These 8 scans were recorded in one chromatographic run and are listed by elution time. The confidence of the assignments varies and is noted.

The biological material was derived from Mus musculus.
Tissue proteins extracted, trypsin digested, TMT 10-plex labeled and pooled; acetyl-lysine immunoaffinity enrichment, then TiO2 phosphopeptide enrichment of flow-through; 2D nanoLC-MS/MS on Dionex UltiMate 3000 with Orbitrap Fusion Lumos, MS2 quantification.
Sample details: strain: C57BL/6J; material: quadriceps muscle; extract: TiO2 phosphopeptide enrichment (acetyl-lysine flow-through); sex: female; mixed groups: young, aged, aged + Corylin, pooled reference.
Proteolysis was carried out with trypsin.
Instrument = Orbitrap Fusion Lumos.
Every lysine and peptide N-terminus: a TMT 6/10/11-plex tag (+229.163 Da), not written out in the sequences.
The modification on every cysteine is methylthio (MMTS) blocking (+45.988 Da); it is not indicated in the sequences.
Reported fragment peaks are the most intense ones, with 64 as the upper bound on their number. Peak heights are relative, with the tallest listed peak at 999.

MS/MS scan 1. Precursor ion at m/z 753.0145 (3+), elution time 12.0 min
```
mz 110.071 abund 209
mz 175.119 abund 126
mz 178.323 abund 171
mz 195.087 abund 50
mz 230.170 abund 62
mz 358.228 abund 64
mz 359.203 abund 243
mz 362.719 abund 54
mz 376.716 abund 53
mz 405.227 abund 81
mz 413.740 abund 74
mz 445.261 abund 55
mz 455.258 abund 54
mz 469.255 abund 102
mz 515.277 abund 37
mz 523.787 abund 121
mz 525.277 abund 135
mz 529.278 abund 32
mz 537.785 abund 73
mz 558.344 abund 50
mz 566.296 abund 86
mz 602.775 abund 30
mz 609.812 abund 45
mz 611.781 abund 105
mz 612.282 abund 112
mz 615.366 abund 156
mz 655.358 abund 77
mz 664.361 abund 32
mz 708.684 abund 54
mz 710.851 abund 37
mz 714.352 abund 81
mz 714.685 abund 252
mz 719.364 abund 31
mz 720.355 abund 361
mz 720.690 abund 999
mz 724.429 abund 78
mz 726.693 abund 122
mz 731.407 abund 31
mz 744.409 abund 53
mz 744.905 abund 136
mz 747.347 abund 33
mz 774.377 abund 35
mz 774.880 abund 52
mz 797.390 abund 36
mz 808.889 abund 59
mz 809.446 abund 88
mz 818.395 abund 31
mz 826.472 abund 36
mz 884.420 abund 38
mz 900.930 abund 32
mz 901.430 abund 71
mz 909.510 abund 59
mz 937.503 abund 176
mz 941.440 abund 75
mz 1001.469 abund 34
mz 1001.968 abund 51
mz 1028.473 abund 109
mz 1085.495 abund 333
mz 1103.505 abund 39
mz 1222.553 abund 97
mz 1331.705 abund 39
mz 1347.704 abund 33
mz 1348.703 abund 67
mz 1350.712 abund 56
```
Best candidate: QSLGHGQHGSGSGQSPS[Phospho]PSR
Estimated confidence: likely
Also possible: QSLGHGQHGSGSGQS[Phospho]PSPSR (long shot)
Same sequence; the site is what is uncertain.
From protein: Hornerin (HRNR, Q86YZ3)
Explained peaks, assuming the first:
  720.36 parent-H3PO4^3
  1085.50 y12-H3PO4
  359.20 y3
  110.07 immonium H
  937.50 b7
  615.37 b4
  525.28 y5-H3PO4
  175.12 y1
  612.28 y13-H3PO4^2 isotope
  1028.47 y11-H3PO4
  611.78 y13-H3PO4^2
  469.26 b7^2
  1222.55 y13-H3PO4
  809.45 b6
  566.30 b9^2
  405.23 b6^2
  941.44 y10-H3PO4
  537.79 b8^2
  358.23 b1
  230.17 tag ion
  808.89 b15-H2O^2
  909.51 a7
  445.26 b2
  376.72 b5^2
  774.88 b14^2 isotope
  558.34 b3
  195.09 internal GH
  609.81 b10^2
  884.42 y9-H3PO4
  797.39 y8-H3PO4
  774.38 b14^2
  900.93 b17-H3PO4^2

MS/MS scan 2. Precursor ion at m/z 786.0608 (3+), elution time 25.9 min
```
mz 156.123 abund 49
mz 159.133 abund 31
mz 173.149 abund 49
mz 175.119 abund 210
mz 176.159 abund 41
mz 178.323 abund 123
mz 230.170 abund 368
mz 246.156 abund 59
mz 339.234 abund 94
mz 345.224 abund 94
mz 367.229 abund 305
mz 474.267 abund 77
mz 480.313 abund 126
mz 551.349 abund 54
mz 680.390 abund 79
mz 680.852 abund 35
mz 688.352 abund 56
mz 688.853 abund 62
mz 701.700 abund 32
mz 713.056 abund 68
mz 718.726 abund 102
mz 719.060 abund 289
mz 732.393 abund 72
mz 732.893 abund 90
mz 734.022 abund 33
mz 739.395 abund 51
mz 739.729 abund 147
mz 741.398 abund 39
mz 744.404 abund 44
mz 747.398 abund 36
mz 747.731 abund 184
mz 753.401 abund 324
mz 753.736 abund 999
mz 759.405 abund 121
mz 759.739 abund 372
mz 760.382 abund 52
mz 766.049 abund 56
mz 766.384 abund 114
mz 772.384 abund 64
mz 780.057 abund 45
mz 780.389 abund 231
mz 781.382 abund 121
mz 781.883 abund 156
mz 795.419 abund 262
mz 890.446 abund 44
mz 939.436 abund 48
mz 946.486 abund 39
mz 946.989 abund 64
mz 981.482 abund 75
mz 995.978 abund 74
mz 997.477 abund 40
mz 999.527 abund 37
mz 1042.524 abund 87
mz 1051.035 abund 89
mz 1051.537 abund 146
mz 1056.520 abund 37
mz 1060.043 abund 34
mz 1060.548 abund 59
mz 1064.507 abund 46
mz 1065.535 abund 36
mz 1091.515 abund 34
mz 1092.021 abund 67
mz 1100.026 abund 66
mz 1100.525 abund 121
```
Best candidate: HIAEDS[Phospho]DRKYEEVAR
Estimated confidence: very likely
Also possible: HIAEDSDRKY[Phospho]EEVAR (long shot)
Same sequence; the site is what is uncertain.
Modified residues: phosphorylation on S6; Monoisotopic mass: 2355.1626 Da; Precursor error: -0.9 ppm; From protein: Tropomyosin beta chain (Tpm2, P58774); Protein positions: 153-167; Residues whose order the peaks leave open: S6-E11
Explained peaks, assuming the first:
  230.17 tag ion
  753.40 parent-H3PO4^3
  367.23 b1
  795.42 b5
  780.39 parent-NH3^3
  175.12 y1
  781.88 y10^2 isotope
  480.31 b2
  781.38 y10^2
  339.23 a1
  345.22 y3
  732.89 y10-H3PO4^2 isotope
  680.39 b4
  474.27 y4
  732.39 y10-H3PO4^2
  946.99 y14-H3PO4^2 isotope
  246.16 y2
  551.35 b3
  780.06 parent-H2O^3
  997.48 b12-H2O^2
  946.49 y14-H3PO4^2

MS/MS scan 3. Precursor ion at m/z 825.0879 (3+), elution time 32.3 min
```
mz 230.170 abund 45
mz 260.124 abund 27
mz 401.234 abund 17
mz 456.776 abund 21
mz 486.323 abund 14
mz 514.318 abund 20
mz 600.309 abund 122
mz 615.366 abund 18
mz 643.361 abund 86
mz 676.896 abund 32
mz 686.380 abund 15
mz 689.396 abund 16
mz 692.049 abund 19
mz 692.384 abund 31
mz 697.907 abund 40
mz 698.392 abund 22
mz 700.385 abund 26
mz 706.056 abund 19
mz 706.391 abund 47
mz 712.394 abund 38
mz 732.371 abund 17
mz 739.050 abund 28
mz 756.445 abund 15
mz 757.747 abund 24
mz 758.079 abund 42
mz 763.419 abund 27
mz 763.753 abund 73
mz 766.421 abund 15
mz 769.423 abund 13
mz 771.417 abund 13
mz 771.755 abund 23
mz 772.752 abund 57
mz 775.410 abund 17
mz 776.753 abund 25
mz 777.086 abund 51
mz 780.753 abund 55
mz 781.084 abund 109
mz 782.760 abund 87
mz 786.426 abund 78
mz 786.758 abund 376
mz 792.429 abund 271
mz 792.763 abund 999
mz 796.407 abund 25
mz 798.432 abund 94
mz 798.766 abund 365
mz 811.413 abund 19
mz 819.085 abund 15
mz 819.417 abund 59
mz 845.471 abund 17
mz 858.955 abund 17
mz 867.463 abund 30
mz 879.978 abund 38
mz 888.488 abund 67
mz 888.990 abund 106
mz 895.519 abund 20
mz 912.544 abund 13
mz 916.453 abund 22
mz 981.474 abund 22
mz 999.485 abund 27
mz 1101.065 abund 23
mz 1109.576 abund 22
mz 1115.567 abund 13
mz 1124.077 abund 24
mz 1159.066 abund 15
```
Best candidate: GNLELRPGATRPGASS[Phospho]PSRPGS
Estimated confidence: likely
Also possible: GNLELRPGATRPGAS[Phospho]SPSRPGS (long shot)
Same sequence; the site is what is uncertain.
From protein: CDK5 regulatory subunit-associated protein 2 (Cdk5rap2, Q8K389); Protein positions: 1801-1822
Explained peaks, assuming the first:
  792.43 parent-H3PO4^3
  600.31 y6
  888.99 b16-H3PO4^2 isotope
  643.36 b4
  888.49 b16-H3PO4^2
  819.42 parent-NH3^3
  230.17 tag ion
  697.91 b11^2
  260.12 y3
  981.47 y11-H3PO4
  456.78 b6^2
  514.32 b3
  895.52 b6-NH3
  615.37 a4
  732.37 y16-H3PO4^2
  401.23 b2
  845.47 b15-NH3^2
  689.40 b11-NH3^2
  756.45 b5
  819.09 parent-H2O^3
  486.32 a3
  912.54 b6

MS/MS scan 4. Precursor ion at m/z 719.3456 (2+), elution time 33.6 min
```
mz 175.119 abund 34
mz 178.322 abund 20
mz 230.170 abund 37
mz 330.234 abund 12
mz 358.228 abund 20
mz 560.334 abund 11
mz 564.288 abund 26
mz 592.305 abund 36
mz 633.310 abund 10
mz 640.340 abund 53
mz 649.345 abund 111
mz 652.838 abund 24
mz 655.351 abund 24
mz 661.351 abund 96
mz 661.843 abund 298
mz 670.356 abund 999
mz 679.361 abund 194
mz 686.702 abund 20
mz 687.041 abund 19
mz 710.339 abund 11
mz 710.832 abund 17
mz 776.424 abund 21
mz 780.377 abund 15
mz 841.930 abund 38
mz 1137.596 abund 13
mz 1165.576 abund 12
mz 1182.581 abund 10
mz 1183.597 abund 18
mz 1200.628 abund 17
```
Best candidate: SSRFS[Phospho]GGFGAR
Estimated confidence: very likely
Modified residues: phosphorylation on S5; Monoisotopic mass: 1436.6765 Da; Precursor error: +0.1 ppm; From protein: ATP-dependent RNA helicase DDX3X (Ddx3x, Q62167); Protein positions: 590-600; Residues whose order the peaks leave open: S1-R3, F4-S5, G6-A10
Explained peaks:
  670.36 parent-H3PO4^2
  230.17 tag ion
  175.12 y1
  564.29 y6
  776.42 b5-H3PO4
  710.83 parent-NH3^2
  780.38 y8-H3PO4
  1165.58 b10-H3PO4
  710.34 parent-H2O^2
  560.33 b3
  633.31 y7-H3PO4

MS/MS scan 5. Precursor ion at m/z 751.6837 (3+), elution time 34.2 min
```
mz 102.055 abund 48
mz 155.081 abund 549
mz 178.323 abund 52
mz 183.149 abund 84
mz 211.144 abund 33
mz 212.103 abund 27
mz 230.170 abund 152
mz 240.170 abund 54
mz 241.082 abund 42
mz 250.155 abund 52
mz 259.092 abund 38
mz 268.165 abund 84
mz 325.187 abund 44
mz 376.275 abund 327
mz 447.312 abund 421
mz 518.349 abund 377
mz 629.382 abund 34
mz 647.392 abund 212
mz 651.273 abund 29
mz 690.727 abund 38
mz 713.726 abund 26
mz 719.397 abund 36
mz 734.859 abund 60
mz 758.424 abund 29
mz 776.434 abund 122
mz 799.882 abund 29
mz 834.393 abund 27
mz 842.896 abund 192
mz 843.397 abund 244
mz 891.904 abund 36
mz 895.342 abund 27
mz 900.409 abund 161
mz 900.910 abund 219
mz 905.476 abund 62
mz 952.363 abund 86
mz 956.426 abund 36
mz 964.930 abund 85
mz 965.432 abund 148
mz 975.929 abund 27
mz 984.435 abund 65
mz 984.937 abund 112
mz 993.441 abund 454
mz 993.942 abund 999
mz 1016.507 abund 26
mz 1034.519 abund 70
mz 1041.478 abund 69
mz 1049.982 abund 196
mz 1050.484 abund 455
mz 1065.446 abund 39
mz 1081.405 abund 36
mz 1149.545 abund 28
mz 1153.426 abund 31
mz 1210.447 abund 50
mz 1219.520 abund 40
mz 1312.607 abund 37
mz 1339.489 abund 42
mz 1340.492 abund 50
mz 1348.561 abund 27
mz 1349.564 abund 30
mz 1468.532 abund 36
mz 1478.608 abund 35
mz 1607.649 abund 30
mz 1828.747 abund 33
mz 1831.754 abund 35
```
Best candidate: KGTGDCS[Phospho]DEEVDGK
Estimated confidence: likely
Also possible: KGT[Phospho]GDCSDEEVDGK (long shot)
Same sequence; the site is what is uncertain.
From protein: Myosin-9 (Myh9, Q8VDD5); Protein positions: 1937-1950
Explained peaks, assuming the first:
  376.28 y1
  647.39 y4
  230.17 tag ion
  776.43 y5
  905.48 y6
  102.06 immonium E
  629.38 y4-H2O
  1349.56 b8 isotope
  758.42 y5-H2O
  1348.56 b8

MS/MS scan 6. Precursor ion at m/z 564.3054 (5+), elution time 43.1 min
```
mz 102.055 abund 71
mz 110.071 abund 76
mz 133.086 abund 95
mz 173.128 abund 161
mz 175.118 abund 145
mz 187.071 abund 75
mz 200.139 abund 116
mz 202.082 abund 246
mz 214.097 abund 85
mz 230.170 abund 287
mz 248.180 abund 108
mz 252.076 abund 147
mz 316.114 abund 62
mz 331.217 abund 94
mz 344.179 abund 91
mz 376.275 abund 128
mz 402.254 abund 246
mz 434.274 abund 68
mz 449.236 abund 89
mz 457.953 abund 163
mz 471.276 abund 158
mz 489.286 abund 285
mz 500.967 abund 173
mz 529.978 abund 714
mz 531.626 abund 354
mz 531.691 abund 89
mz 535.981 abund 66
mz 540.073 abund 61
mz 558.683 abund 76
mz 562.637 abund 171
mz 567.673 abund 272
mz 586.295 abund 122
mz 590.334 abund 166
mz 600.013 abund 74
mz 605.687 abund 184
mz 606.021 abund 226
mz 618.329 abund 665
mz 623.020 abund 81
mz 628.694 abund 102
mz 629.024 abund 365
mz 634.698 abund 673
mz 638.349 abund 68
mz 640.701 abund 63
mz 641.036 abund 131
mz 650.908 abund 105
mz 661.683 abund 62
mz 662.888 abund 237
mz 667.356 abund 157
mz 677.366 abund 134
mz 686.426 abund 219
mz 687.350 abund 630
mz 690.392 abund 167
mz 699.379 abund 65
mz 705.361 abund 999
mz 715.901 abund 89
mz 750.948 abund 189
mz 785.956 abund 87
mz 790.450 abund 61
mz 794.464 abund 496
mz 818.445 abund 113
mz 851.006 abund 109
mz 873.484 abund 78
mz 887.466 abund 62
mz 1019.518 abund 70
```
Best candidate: TASESISNLSEAGS[Phospho]VKKGER
Estimated confidence: near certain
Modified residues: phosphorylation on S14; Monoisotopic mass: 2816.4890 Da; Precursor error: +0.6 ppm; From protein: CAP-Gly domain-containing linker protein 1 (Clip1, Q922J3); Protein positions: 190-209; Residues whose order the peaks leave open: S10-E19
Explained peaks:
  705.36 b5
  618.33 b4
  687.35 b5-H2O
  794.46 y11-H3PO4^2
  230.17 tag ion
  489.29 b3
  402.25 b2
  202.08 internal SN
  686.43 y9-H3PO4^2
  750.95 y10-H3PO4^2
  562.64 y11^3
  590.33 a4
  471.28 b3-H2O
  667.36 y14^3
  175.12 y1
  677.37 a5
  818.45 b6
  851.01 y12-H3PO4^2
  650.91 y8-H3PO4^2
  331.22 b1
  187.07 internal GE
  102.06 immonium E
  1019.52 b8
  638.35 y13^3
  887.47 b7-H2O
  790.45 a6

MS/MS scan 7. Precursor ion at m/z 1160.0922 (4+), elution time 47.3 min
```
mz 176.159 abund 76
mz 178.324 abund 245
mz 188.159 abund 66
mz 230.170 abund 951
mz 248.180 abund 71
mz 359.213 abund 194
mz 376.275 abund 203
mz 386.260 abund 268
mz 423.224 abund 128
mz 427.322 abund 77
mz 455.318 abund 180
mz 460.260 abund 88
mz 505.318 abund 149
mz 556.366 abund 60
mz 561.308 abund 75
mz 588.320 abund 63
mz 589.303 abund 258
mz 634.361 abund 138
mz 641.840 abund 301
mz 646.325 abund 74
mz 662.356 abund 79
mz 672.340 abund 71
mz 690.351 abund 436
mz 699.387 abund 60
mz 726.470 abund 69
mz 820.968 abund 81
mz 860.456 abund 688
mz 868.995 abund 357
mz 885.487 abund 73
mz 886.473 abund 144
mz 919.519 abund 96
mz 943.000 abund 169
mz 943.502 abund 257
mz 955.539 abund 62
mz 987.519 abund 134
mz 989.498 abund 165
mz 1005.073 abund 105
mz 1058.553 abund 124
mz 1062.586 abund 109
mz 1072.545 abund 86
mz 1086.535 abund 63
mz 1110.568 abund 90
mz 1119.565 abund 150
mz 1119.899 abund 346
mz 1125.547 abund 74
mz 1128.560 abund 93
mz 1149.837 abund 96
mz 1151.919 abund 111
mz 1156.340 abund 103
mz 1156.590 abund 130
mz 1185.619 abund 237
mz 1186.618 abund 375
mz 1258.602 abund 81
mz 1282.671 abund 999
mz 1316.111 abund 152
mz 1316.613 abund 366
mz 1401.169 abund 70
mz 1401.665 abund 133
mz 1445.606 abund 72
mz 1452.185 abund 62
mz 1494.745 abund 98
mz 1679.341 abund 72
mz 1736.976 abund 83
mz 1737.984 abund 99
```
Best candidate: ETQTPVTAQPKEDEEEEDDVATPKPPVEPEEEK
Estimated confidence: very likely
Modified residues: only the fixed ones; Monoisotopic mass: 4636.3579 Da; Precursor error: -3.9 ppm; From protein: Cytoplasmic dynein 1 intermediate chain 2 (Dync1i2, O88487); Protein positions: 133-165; Residues whose order the peaks leave open: T4-V6, T7-A21, P23-K24, P25-V27, P29-E30
Explained peaks:
  230.17 tag ion
  860.46 y5
  869.00 y11^2
  641.84 y9^2
  376.28 y1
  359.21 b1
  989.50 y6
  505.32 y2
  634.36 y3
  423.22 internal PPVE
  1737.98 y11 isotope
  919.52 y12^2
  460.26 b2
  1736.98 y11
  885.49 b6
  672.34 b4-NH3
  588.32 b3
  699.39 internal PKED
  556.37 internal TPK

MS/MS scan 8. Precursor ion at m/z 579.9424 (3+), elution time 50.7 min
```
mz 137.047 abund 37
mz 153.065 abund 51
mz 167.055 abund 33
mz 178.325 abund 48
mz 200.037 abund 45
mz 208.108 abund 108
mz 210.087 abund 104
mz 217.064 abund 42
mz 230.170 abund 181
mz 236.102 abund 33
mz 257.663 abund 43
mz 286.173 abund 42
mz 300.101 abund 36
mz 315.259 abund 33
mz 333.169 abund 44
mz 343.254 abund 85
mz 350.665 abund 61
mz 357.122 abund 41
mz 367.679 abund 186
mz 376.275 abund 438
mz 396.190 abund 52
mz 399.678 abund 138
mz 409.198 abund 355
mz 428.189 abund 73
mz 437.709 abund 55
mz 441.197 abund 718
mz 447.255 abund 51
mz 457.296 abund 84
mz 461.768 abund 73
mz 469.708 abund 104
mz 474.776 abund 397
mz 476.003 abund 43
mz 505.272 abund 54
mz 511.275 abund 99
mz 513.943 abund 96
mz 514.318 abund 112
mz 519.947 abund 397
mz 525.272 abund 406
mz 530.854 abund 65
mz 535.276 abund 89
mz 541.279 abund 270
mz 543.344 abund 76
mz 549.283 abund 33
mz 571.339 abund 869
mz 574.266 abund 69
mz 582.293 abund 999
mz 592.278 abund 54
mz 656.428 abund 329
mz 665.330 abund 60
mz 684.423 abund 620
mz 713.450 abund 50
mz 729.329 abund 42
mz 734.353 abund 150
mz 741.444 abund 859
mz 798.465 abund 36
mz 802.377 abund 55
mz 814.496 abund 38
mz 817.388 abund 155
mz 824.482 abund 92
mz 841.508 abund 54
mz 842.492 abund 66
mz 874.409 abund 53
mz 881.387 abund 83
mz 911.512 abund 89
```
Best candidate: LNGGLGTS[Phospho]M[Oxidation]GCK
Estimated confidence: near certain
Modified residues: phosphorylation on S8 and oxidation on M9; Monoisotopic mass: 1736.8066 Da; Precursor error: -0.7 ppm; From protein: UTP--glucose-1-phosphate uridylyltransferase (Ugp2, Q91ZJ5); Protein positions: 113-124; Residues whose order the peaks leave open: none
Explained peaks:
  582.29 y3
  571.34 b4
  741.44 b6
  684.42 b5
  376.28 y1
  525.27 y2
  656.43 a5
  230.17 tag ion
  399.68 y5-H3PO4^2
  514.32 b3
  824.48 b7-H2O
  911.51 b8-H3PO4
  343.25 b1
  457.30 b2
  543.34 a4
  574.27 parent-NH3^3
  842.49 b7
  665.33 y4-CH4SO
  592.28 y10-H3PO4^2
  713.45 a6
  729.33 y4
  814.50 a7
  315.26 a1